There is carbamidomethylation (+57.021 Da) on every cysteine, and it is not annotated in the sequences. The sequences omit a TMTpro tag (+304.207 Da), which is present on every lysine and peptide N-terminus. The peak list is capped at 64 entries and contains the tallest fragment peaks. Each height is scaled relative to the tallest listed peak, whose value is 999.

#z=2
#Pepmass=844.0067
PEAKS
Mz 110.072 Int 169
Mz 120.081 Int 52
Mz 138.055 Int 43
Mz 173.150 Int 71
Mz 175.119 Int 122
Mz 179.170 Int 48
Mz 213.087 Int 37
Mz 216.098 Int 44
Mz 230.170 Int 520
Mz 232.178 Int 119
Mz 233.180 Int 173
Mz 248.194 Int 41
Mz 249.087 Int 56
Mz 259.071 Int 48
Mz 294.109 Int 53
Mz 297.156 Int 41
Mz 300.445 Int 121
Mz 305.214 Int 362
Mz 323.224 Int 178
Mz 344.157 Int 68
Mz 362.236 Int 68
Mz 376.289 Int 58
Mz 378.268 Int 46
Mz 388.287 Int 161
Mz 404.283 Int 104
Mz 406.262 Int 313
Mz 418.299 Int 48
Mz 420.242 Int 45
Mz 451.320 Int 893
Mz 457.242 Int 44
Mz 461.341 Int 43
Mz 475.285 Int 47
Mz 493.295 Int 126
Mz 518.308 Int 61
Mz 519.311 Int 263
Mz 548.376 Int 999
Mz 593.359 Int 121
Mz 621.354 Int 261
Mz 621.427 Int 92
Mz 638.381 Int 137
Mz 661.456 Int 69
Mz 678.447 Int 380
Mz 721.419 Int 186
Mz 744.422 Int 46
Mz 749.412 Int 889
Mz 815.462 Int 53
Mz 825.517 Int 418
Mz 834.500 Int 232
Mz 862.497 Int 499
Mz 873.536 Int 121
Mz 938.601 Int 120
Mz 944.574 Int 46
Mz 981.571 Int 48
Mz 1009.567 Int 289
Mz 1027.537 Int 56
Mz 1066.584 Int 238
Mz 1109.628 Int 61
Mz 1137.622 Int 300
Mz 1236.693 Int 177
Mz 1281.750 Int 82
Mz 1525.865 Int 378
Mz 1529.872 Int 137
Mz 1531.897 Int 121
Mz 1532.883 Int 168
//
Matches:
1. TSQQIFGAVK (prob. 99%)
PTMs: only the fixed ones
Molecular formula: C64[13C]14H129N15[15N]4O21
Calculated mass: 1685.9962 Da
Error: +1.6 ppm
Matched intensity: 56%
Bonds covered: 9 of 9
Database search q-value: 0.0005
Protein: MICOS complex subunit MIC27 (APOOL, Q6UXV4)
Measured neutral mass: 1685.999 Da
Order taken from the database: none
What each peak is:
120.081	imm(F)
216.098	internal SQ
305.214	intact tag
344.157	internal SQQ
378.268	a1
406.262	b1
451.320	y1
457.242	internal SQQI
475.285	b2-H2O
493.295	b2
593.359	a3
621.354	b3
621.427	y3
678.447	y4
721.419	a4
749.412	b4
825.517	y5
834.500	a5
862.497	b5
938.601	y6
981.571	a6
1009.567	b6
1066.584	b7
1109.628	a8
1137.622	b8
1236.693	b9
1281.750	y9

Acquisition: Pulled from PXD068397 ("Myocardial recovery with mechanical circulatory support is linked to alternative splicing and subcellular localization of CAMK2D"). Material from Homo sapiens was analysed. For digestion, trypsin was used. The spectra were recorded on Q Exactive HF-X. These are deconvoluted peaks, so an ion of higher charge, the precursor included, can appear at its 1+ m/z.